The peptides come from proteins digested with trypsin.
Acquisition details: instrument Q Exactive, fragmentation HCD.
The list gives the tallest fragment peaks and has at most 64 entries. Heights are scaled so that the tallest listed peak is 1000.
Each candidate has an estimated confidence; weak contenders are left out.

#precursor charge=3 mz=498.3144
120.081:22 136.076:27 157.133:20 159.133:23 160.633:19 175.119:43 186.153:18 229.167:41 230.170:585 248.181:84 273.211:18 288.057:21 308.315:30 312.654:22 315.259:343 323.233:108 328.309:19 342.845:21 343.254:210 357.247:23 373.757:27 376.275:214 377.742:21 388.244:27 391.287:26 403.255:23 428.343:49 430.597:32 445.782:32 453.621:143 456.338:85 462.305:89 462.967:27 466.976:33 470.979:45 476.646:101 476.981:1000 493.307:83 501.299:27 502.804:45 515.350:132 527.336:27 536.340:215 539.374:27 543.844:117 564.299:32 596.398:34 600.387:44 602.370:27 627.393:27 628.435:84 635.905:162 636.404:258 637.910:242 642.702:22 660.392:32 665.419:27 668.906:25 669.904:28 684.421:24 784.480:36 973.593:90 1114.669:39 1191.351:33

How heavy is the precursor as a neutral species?
1491.921 Da, calculated as (m/z − 1.00728) × 3.

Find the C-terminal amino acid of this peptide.
Lysine [K].

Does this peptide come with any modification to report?
Yes; a TMT 6/10/11-plex tag on the N-terminus, oxidation on M3 and a TMT 6/10/11-plex tag on K9.

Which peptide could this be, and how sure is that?
[TMT6plex]-ILM[Oxidation]GSTLRK[TMT6plex]
Probability: 0.99

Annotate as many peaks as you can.
476.981: precursor-CH4SO^3+
230.170: intact tag
315.259: a1
376.275: y1
343.254: b1
515.350: y2-NH3
323.233: y3^2+
973.593: y7-CH4SO
456.338: b2
628.435: y3-NH3
428.343: a2
784.480: b6-CH4SO
596.398: b4-CH4SO
660.392: b4
445.782: y6^2+
373.757: y4^2+
539.374: b3-CH4SO

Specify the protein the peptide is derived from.
cAMP-dependent protein kinase type I-beta regulatory subunit (PRKAR1B, P31321), residues 234 to 242; it is shared, with other genes numbering 1.

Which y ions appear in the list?
y1, y3, y4 and y6.